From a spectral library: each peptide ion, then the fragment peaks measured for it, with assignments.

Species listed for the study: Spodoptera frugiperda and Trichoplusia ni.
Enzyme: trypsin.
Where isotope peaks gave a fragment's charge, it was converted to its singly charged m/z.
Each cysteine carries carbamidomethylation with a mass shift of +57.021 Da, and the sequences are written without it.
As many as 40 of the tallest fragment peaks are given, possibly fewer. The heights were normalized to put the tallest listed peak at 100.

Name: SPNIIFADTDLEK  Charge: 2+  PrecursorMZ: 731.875
147.113 / 6 y1
157.097 / 13 a2
185.092 / 20 b2
200.140 / 10 internal NI-CO
212.104 / 13 internal PN
228.135 / 7 internal NI
258.146 / 5 y2-H2O
271.141 / 3 a3
276.156 / 5 y2
281.124 / 4 b3-H2O
282.108 / 5 b3-NH3
299.136 / 27 b3
299.171 / 3
325.187 / 11 internal PNI
341.221 / 3 internal NII
367.199 / 3
384.225 / 34 a4
389.240 / 9 y3
393.250 / 3
394.209 / 3 b4-H2O
395.193 / 4 b4-NH3
403.147 / 3 internal ADTD
412.219 / 38 b4
480.282 / 4
497.307 / 7 a5
504.265 / 6 y4
508.279 / 3 b5-NH3
516.229 / 3
525.306 / 8 b5
550.215 / 5
605.314 / 16 y5
645.283 / 4
663.305 / 8
720.341 / 11 y6
776.386 / 4
791.377 / 30 y7
938.448 / 96 y8
1051.531 / 100 y9
1164.616 / 22 y10
1278.657 / 18 y11
Reliability: 99%

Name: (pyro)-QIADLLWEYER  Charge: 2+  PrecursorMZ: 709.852
120.081 / 5
130.140 / 4
175.119 / 5 y1
189.081 / 4
211.373 / 6
245.080 / 7
248.180 / 19
296.159 / 8 b3
364.004 / 5
397.043 / 5
411.187 / 60 b4
458.072 / 6
524.271 / 10 b5
596.269 / 36 y4
782.347 / 100 y5
895.431 / 45 y6
Reliability: 99%

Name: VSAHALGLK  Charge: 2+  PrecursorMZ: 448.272
129.102 / 22 y1-H2O
130.087 / 15 y1-NH3
136.076 / 34
147.113 / 26 y1
149.045 / 13
150.045 / 6
157.134 / 14
159.113 / 11 a2
167.055 / 8
169.097 / 9 b2-H2O
187.108 / 8 b2
209.103 / 8
218.150 / 7
233.092 / 7
245.077 / 6
246.181 / 7
278.115 / 11
296.136 / 6 internal SAH
317.218 / 7 y3
342.019 / 7
343.017 / 15
344.016 / 30
359.030 / 6
360.029 / 28
361.027 / 44
362.026 / 100
367.172 / 6 internal SAHA
430.302 / 9 y4
432.087 / 6
446.242 / 10
501.341 / 21 y5
518.281 / 12
537.280 / 8
581.297 / 6
616.353 / 5
636.344 / 5 b7
638.400 / 57 y6
709.435 / 35 y7
767.375 / 8
796.469 / 83 y8
Reliability: 99%

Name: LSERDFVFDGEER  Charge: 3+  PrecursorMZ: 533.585
120.081 / 38 imm. F
175.119 / 14 y1
235.108 / 4 internal DF-CO
263.104 / 6 internal DF
267.117 / 13
295.112 / 5
296.107 / 22
304.162 / 22 y2
324.102 / 7
387.205 / 4
416.262 / 12
433.205 / 4 y3
490.226 / 69 y4
515.332 / 7
601.296 / 16 b5
605.254 / 75 y5
630.359 / 16
635.285 / 10
706.353 / 4
720.368 / 47 a6
735.329 / 4
743.449 / 17
744.318 / 7
748.363 / 77 b6
752.322 / 100 y6
819.437 / 72 a7
847.432 / 70 b7
852.406 / 9
935.947 / 8
966.500 / 4
996.444 / 9
1065.561 / 6
1398.629 / 17 y11
1422.684 / 4
1467.664 / 17 y12-H2O
1485.661 / 59 y12
1509.675 / 9
1608.750 / 12
1707.815 / 24
1871.862 / 6
Reliability: 95%
Next best: ISERDFVFDGEER - 5%

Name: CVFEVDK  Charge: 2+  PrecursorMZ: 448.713
120.081 / 12 imm. F
129.103 / 12 y1-H2O
130.086 / 9 y1-NH3
133.043 / 16 a1
136.076 / 48
141.103 / 8
147.113 / 17 y1
161.038 / 5
167.056 / 7
168.056 / 4
169.097 / 6
187.090 / 7
215.085 / 22
226.120 / 4
232.112 / 100 a2
249.124 / 8 internal FE-CO
249.160 / 18
258.145 / 6
260.107 / 16 b2
262.140 / 34 y2
276.155 / 7
277.119 / 25 internal FE
333.188 / 5
360.029 / 15
361.026 / 38
361.209 / 32 y3
362.025 / 83
376.190 / 8 internal VFE
407.186 / 5
432.085 / 5
439.710 / 5 precursor-H2O^2
472.242 / 7 y4-H2O
490.252 / 15 y4
504.249 / 37
619.278 / 11
635.318 / 8
637.320 / 79 y5
732.360 / 9
736.385 / 14 y6
1068.669 / 10
Reliability: 99%

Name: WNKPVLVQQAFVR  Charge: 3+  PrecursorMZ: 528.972
129.101 / 6
132.080 / 7
159.092 / 23 imm. W
169.134 / 13 internal PV-CO
170.060 / 11
175.119 / 18 y1
197.128 / 11 internal PV
274.188 / 8 y2
284.104 / 8 b2-NH3
288.203 / 18
290.664 / 6
301.673 / 7
310.214 / 10 internal PVL
311.133 / 6
355.720 / 11
412.198 / 28 b3-NH3
421.255 / 27 y3
438.310 / 9 internal KPVL
492.293 / 61 y4
562.303 / 7
603.322 / 10 y5-NH3
608.319 / 13 b5-NH3
620.352 / 100 y5
625.347 / 13 b5
674.380 / 7
675.388 / 19
693.410 / 19
714.357 / 6
721.404 / 20 b6-NH3
730.396 / 25
731.386 / 51 y6-NH3
738.431 / 40 b6
748.411 / 92 y6
774.453 / 13
837.502 / 16 b7
845.492 / 23
847.478 / 30 y7
942.540 / 23
960.562 / 11 y8
1156.693 / 20 y10
Reliability: 99%